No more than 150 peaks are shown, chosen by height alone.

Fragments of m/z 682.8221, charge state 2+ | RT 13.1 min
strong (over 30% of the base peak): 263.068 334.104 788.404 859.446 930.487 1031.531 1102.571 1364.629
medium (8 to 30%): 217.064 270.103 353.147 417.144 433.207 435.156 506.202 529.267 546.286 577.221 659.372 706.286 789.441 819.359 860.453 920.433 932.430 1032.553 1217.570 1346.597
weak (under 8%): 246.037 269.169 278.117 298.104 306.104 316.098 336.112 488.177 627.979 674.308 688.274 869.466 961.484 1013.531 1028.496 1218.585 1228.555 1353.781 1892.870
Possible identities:
#1 M[Oxidation]DATAAELIEER (almost certain)
Modified residues: oxidation on M1
Chemical formula: C55H93N15O23S
Calculated monoisotopic mass: 1363.6289 Da
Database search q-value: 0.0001
Fragment matches: 433.207 -> y3, 546.286 -> y4, 659.372 -> y5, 788.404 -> y6, 859.446 -> y7, 930.487 -> y8, 1031.531 -> y9, 1102.571 -> y10, 263.068 -> b2, 334.104 -> b3, 435.156 -> b4, 577.221 -> b6, 819.359 -> b8, 932.430 -> b9, 529.267 -> y4-NH3, 1013.531 -> y9-H2O, 316.098 -> b3-H2O, 417.144 -> b4-H2O, 488.177 -> b5-H2O, 688.274 -> b7-H2O, 306.104 -> a3, 674.308 -> parent-NH3++, 1364.629 -> parent, 860.453 -> y7 isotope

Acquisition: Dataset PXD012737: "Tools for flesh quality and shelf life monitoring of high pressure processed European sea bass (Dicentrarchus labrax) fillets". Sample source (organism): Dicentrarchus labrax. Experimental condition: run type: pooled QC. The peptides come from proteins digested with trypsin. The peptides were measured on TripleTOF 5600.